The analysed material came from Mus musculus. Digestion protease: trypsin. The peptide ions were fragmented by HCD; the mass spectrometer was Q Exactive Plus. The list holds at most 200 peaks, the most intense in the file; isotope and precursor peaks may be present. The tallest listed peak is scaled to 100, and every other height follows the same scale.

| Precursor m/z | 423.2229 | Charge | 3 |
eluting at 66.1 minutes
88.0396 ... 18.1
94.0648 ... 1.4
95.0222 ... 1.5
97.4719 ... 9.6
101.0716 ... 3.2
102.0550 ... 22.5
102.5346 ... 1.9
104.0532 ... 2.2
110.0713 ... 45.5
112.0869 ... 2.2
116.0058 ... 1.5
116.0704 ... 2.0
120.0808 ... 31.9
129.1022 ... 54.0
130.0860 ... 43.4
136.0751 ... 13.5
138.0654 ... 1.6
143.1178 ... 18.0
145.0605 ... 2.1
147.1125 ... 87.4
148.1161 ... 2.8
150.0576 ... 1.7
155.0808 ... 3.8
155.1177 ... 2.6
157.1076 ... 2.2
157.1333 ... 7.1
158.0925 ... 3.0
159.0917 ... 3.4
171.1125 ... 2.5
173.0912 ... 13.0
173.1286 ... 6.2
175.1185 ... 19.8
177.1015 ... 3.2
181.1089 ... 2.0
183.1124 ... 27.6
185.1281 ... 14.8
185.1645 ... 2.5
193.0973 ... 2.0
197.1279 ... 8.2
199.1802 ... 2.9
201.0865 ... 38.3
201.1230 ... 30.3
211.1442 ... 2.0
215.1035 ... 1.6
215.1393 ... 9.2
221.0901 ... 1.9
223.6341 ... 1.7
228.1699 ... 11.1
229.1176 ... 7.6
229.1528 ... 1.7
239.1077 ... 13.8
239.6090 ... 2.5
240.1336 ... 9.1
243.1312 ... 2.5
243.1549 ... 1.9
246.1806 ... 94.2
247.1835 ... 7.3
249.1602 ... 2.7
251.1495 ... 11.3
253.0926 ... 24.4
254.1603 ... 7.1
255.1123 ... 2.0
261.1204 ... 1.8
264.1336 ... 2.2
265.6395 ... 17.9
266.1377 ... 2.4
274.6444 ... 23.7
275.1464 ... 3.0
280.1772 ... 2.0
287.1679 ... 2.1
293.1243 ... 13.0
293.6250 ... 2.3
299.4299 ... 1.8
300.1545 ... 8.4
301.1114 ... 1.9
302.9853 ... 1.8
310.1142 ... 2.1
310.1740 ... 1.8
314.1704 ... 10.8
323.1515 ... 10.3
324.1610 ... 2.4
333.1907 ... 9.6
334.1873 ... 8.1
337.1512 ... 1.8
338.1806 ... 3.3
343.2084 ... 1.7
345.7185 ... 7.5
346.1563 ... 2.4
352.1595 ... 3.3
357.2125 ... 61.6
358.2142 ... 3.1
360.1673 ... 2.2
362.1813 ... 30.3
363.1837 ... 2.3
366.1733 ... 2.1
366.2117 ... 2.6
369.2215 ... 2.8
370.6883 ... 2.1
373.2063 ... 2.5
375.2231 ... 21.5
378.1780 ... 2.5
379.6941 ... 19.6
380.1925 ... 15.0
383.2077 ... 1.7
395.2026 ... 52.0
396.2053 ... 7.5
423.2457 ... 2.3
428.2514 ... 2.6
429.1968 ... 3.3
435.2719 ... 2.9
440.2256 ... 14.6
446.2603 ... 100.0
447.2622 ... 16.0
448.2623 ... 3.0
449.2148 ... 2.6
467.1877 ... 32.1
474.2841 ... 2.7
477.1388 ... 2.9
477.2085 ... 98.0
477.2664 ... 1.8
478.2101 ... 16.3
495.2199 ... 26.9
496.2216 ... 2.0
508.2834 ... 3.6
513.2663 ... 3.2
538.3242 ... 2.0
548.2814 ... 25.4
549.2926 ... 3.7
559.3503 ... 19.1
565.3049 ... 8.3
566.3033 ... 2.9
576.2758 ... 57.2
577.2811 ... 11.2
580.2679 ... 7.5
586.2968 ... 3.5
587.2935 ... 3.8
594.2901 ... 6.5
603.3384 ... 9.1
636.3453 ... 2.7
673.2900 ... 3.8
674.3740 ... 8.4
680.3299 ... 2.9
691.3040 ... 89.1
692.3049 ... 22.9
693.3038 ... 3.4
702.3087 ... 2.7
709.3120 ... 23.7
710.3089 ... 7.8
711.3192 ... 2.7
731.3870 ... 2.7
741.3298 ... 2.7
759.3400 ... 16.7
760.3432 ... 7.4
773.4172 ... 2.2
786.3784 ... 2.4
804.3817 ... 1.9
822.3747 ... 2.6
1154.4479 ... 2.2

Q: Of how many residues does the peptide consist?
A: A total of 11 residues.

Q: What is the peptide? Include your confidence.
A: ELHDVDLAEVK 99%

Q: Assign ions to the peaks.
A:
y1 147.11
y2 246.18
y3 375.22
y4 446.26
y4²⁺ 223.63
y5 559.35
y5²⁺ 280.18
y6 674.37
y9²⁺ 513.27
b2 243.13
b4 495.22
b5 594.29
b6 709.31
y1-H2O 129.10
y1-NH3 130.09
y2-H2O 228.17
y2-NH3 229.15
y3-H2O 357.21
y4-H2O 428.25
b3-H2O 362.18
b4-H2O 477.21
b4-H2O²⁺ 239.11
b5-H2O 576.28
b6-H2O 691.30
b6-H2O²⁺ 346.16
b7-H2O 804.38
a1 102.06
a2 215.14
int. LA-CO 157.13
int. AE-CO 173.09
int. LA 185.13
int. AE 201.09
int. DL-CO 201.12
int. DV 215.10
int. DL 229.12
int. LH 251.15
int. HD 253.09
int. DLA 300.15
int. LAE 314.17
int. HDV 352.16
int. DLAE 429.20
int. HDVD 467.19
immonium D 88.04
immonium H 110.07
y1 isotope 148.12
b4-H2O²⁺ isotope 239.61
y2 isotope 247.18
y3-H2O isotope 358.21
b3-H2O isotope 363.18
y4 isotope 447.26
y4 2nd isotope 448.26
b4-H2O isotope 478.21
b4 isotope 496.22
b5-H2O isotope 577.28
b6-H2O isotope 692.30
b6-H2O 2nd isotope 693.30
b6 isotope 710.31

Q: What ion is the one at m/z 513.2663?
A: m/z 513.2663 is assigned as y9²⁺, that is, the last 9 residues (HDVDLAEVK), charge 2+.

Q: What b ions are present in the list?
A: b2, b4, b5 and b6.